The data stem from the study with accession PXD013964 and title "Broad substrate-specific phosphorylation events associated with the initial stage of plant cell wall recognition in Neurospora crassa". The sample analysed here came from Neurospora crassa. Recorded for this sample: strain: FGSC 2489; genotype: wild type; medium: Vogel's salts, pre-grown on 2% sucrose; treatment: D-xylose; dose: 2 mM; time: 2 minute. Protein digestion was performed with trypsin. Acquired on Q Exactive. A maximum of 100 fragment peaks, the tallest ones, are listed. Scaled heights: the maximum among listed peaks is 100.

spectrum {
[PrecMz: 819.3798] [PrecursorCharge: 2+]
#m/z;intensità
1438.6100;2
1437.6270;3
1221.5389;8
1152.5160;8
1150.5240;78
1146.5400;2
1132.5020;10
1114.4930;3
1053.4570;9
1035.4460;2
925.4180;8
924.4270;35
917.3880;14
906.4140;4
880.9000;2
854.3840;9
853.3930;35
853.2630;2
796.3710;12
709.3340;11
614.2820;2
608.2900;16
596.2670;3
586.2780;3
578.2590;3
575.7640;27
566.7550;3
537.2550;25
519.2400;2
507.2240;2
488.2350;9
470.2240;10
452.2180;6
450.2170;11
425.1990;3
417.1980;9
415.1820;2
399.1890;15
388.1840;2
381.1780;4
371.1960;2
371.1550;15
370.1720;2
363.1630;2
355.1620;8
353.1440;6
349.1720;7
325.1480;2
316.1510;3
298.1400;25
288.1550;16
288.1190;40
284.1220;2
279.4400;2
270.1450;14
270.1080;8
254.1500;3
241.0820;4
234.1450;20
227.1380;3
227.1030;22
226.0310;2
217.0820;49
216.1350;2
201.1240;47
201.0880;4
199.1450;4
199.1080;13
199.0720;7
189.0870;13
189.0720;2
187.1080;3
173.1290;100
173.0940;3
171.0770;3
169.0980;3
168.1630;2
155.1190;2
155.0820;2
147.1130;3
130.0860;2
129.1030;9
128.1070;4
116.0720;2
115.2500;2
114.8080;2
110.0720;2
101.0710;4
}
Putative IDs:
  TVSEAPEAGSTASTDSK (very strong)
Modified residues: none | Elemental formula: C65H108N18O31 | Theoretical neutral mass: 1636.7428 Da | Precursor mass error: +1.4 ppm | Bonds covered: 15 of 16 | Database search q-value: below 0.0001
Matched peaks:
- a2, 173.1290
- y12, 1150.5240
- int SE, 217.0820
- b2, 201.1240
- int SEA, 288.1190
- y9, 853.3930
- y10, 924.4270
- y12^2, 575.7640
- y5, 537.2550
- int EAP, 298.1400
- int PE, 227.1030
- y2, 234.1450
- y6, 608.2900
- b3, 288.1550
- b4-H2O, 399.1890
- b3-H2O, 270.1450
- int ST, 189.0870
- int PE-CO, 199.1080
- y8, 796.3710
- y7, 709.3340
- y4, 450.2170
- y12-H2O, 1132.5020
- b5-H2O, 470.2240
- b4, 417.1980
- y11, 1053.4570
- y1-H2O, 129.1030
- b5, 488.2350
- int SEA-H2O, 270.1080
- int PEAG, 355.1620
- int SE-H2O, 199.0720
- y3, 349.1720
- y10-H2O, 906.4140
- int EA, 201.0880
- y1, 147.1130
- int AP, 169.0980
- int ST-H2O, 171.0770
- y15, 1437.6270
- int VSE, 316.1510
- y12-H2O^2, 566.7550
- int TA, 173.0940
- int VS, 187.1080
- y5-H2O, 519.2400
- y11-H2O, 1035.4460
- y2-H2O, 216.1350
- y1-NH3, 130.0860
- int TA-H2O, 155.0820